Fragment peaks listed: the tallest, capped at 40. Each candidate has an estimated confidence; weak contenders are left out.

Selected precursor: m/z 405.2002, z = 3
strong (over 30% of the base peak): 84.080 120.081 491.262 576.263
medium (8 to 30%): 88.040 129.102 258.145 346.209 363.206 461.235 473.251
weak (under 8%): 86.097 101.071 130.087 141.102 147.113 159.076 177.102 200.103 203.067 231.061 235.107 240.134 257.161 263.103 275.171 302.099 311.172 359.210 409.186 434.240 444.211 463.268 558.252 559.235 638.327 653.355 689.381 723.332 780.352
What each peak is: 84.080 = immonium K-NH3, 88.040 = immonium D, 101.071 = immonium Q, 120.081 = immonium F, 129.102 = y(1)-H2O, 130.087 = y(1)-NH3, 147.113 = y(1), 200.103 = internal AQ, 203.067 = internal DD-CO, 231.061 = internal DD, 235.107 = internal SF, 257.161 = y(2)-H2O, 258.145 = y(2)-NH3, 263.103 = internal FD, 275.171 = y(2), 302.099 = internal DDA, 346.209 = y(3), 363.206 = b(3), 434.240 = b(4), 444.211 = y(4)-NH3, 461.235 = y(4), 463.268 = a(5), 473.251 = b(5)-H2O, 491.262 = b(5), 558.252 = y(5)-H2O, 559.235 = y(5)-NH3, 576.263 = y(5), 638.327 = b(6), 723.332 = y(6), 780.352 = y(7)
Call: KSFAGFDDAQK
How sure: 0.99
Elemental formula: C54H80N14O18 | Calculated mass: 1212.5775 Da | Error: +1.0 ppm | Intensity explained: 90% | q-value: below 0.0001 | Protein's organism: Sordaria macrospora | Order not shown by the fragments: K1-F3

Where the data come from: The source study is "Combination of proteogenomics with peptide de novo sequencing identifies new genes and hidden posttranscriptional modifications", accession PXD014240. Sampled organism(s): Sordaria macrospora. Conditions of this sample: strain: R19027 (wild type); genotype: wild type; genome: PRJNA391581; material: mycelium; time: 7 days; medium: BMM liquid medium; method: trypsin digestion, pH 8. The digest was prepared with trypsin.